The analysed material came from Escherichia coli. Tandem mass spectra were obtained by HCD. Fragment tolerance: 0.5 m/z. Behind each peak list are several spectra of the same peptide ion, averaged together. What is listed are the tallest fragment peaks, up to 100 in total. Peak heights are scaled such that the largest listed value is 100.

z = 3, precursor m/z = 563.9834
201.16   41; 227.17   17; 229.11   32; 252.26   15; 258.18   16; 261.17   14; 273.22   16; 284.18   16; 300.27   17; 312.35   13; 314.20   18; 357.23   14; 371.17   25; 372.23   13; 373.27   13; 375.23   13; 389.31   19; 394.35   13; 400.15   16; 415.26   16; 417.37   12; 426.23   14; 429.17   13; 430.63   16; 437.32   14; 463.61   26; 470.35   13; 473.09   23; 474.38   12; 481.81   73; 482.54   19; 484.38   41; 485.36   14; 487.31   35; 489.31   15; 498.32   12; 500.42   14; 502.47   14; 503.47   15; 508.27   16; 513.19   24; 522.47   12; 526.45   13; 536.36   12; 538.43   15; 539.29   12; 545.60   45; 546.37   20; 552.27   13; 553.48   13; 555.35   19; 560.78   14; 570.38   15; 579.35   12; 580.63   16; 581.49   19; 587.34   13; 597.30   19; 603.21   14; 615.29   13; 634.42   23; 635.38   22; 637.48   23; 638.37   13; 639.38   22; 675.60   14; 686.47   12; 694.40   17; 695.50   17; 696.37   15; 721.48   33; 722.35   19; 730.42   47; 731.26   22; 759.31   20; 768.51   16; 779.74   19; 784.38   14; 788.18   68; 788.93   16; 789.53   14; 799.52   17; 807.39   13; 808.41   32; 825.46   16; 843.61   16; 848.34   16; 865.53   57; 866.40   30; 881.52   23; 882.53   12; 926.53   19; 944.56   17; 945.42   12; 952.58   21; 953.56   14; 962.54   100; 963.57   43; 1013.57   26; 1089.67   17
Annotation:
373.27 y3
487.31 y4
634.42 y5
721.48 y6
808.41 y7
865.53 y8
962.54 y9
481.81 y9^2
538.43 y10^2
788.93 y15^2
227.17 b2
314.20 b3
484.38 b5
825.46 b8
470.35 y4-NH3
722.35 y6 isotope
866.40 y8 isotope
963.57 y9 isotope
Sequence: LLSLGMLPGSSFNVVR
Estimated confidence: 99%
Close rivals: -
Mods: none | Calculated monoisotopic mass: 1688.9284 Da | Explained intensity: 29% | Order not fixed by the main ion series: L4-G5, V14-R16